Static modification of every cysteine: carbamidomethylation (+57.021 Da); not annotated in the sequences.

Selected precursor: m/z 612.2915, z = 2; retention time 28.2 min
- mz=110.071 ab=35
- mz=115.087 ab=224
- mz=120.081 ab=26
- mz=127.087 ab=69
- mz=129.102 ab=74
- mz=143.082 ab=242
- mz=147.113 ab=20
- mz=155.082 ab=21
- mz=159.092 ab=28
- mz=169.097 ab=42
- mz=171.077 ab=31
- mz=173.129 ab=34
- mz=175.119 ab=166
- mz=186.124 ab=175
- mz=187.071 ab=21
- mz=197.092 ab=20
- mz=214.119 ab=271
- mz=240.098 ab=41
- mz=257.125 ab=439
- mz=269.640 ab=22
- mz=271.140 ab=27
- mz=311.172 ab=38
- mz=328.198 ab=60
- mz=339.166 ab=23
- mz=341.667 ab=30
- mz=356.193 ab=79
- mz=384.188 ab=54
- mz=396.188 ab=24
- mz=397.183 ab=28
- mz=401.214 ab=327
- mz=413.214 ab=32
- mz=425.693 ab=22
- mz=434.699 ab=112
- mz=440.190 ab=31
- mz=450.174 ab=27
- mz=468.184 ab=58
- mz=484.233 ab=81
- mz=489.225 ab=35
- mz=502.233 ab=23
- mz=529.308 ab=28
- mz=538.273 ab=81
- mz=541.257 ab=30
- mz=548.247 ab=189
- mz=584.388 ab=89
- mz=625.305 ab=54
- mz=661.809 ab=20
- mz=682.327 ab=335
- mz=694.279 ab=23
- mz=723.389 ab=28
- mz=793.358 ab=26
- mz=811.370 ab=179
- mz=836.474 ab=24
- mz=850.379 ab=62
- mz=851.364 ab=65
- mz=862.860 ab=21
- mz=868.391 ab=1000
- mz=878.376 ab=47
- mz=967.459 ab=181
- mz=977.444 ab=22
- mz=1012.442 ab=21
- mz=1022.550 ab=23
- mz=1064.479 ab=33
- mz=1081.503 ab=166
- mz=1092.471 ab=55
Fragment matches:
  175.119 y1
  401.214 y3
  538.273 y4
  625.305 y5
  682.327 y6
  341.667 y6²⁺
  811.370 y7
  868.391 y8
  434.699 y8²⁺
  967.459 y9
  484.233 y9²⁺
  1081.503 y10
  541.257 y10²⁺
  143.082 b1
  257.125 b2
  356.193 b3
  413.214 b4
  384.188 y3-NH3
  793.358 y7-H2O
  397.183 y7-H2O²⁺
  850.379 y8-H2O
  851.364 y8-NH3
  425.693 y8-H2O²⁺
  1064.479 y10-NH3
  240.098 b2-NH3
  339.166 b3-NH3
  396.188 b4-NH3
  115.087 a1
  328.198 a3
  186.124 internal NV-CO
  187.071 internal GE
  214.119 internal NV
  271.140 internal NVG
  110.071 H immonium
Candidate: (carb)-VNVGEGSHPER
Probability correct: 99%
Chemical formula: C49H78N18O19
Calculated monoisotopic mass: 1222.5691 Da
Bond coverage: 9 of 10
Species: Homo sapiens
Order not fixed by the main ion series: P9-E10

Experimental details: Taxonomy: Homo sapiens. Sample details: clinical group: histologically normal; time: adult; material: spinal cord; extract: basic reversed-phase peptide fractionation; method: basic reversed-phase fractionation, LTQ Orbitrap Elite; fraction: 13. The enzyme used for digestion was trypsin. Precursors were fragmented using HCD.